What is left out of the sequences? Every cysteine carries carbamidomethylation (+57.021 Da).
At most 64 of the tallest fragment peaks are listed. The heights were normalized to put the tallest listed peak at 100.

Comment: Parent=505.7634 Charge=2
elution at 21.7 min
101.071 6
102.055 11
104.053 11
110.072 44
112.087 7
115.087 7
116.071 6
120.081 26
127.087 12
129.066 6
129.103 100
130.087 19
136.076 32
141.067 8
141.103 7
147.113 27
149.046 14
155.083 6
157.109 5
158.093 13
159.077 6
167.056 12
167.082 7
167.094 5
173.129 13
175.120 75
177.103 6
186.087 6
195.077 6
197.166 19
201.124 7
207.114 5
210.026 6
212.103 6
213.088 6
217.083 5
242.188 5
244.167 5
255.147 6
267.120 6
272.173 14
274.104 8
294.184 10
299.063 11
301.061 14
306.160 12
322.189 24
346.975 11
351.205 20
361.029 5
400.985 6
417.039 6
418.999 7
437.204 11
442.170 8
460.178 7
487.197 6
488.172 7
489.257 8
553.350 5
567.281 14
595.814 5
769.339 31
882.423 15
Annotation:
147.113: y1
294.184: y2
351.205: y3
567.281: y5
769.339: y7
882.423: y8
242.188: b2
129.103: y1-H2O
130.087: y1-NH3
102.055: immonium E
120.081: immonium F
First choice: KISDSEGFK
Assignment confidence: confident
Modified residues: none
Precursor error: +4.2 ppm
Explained intensity: 33%
Cleavages seen: 6 of 8
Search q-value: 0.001
Source protein: Splicing factor, proline- and glutamine-rich (SFPQ, P23246)
Residues: 271-279
Observed mass: 1009.512 Da
Specificity: one end was not made by the enzyme
Stretches of unproven order: S3-D4, S5-E6

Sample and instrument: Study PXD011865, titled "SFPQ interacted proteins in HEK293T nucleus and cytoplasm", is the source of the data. Material from Homo sapiens was analysed. Sample conditions: strain: HEK293T; material: nuclear fraction; extract: anti-SFPQ immunoprecipitation. The protein sample was treated with trypsin for digestion. MS2 spectra: HCD, acquired on LTQ Orbitrap Elite.